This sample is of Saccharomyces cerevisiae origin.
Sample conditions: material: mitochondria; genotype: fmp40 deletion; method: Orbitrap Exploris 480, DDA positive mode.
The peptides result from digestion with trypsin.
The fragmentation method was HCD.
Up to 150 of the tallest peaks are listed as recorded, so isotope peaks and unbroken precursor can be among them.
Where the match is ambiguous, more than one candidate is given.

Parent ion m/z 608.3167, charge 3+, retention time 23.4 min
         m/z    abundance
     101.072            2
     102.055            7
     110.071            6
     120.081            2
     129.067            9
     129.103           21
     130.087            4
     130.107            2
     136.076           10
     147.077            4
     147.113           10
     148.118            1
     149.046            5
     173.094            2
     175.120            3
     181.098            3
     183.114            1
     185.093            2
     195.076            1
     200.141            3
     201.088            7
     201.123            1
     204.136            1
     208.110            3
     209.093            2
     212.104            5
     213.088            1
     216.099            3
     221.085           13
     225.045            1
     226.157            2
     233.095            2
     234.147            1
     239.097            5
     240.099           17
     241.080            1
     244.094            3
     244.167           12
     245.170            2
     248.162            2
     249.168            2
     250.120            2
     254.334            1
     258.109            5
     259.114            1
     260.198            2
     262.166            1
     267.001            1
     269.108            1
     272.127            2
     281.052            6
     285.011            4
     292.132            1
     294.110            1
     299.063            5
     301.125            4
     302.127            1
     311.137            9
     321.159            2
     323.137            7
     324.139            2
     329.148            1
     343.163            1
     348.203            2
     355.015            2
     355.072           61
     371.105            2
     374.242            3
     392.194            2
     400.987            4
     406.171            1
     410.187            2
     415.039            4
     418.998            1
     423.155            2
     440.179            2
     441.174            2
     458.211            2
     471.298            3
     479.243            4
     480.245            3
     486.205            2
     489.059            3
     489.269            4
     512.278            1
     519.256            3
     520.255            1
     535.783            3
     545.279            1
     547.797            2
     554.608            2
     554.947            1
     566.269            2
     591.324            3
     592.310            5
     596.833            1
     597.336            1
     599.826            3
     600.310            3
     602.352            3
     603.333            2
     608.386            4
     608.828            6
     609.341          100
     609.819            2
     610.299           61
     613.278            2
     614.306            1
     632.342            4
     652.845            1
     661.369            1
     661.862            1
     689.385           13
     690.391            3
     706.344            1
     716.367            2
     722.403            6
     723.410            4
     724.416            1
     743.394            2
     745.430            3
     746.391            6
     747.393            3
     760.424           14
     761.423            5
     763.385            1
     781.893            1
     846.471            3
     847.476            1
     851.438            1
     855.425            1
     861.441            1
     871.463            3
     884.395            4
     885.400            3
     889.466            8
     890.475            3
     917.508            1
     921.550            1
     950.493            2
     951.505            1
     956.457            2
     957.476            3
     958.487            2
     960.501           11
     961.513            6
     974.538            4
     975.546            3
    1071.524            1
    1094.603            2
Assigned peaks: y1 +K 147.113, y2 +P 244.167, y6 722.403, y8 +AK 921.550, y11++ +VGD 596.833, y1-H2O 129.103, y1-NH3 130.087, y2-H2O 226.157, b2-H2O 208.110, b2-NH3 209.093, b3-NH3 323.137, b4-NH3 486.205, b5-H2O 613.278, b8-H2O 884.395, b13-NH3++ 716.367, a1 101.072, imm. H 110.071, imm. Y 136.076, y1-H2O isotope 130.107, y1 isotope 148.118, y2 isotope 245.170, b3-NH3 isotope 324.139, y11++ isotope 597.336, y6 isotope 723.410, y6 2nd isotope 724.416, b8-H2O isotope 885.400
Match: QPNYQVGDAKPLHMPK
Conf.: 60%
Measured neutral mass: 1821.928 Da
Likely interfering peptide: EQAEASIDNLK, charge 2, m/z 609.31; its peaks: b2 258.109, y2 260.198, b3 329.148, y3 374.242, y4 489.269, y5 602.352, y6 689.385, y7 760.424, y8 889.466, y9 960.501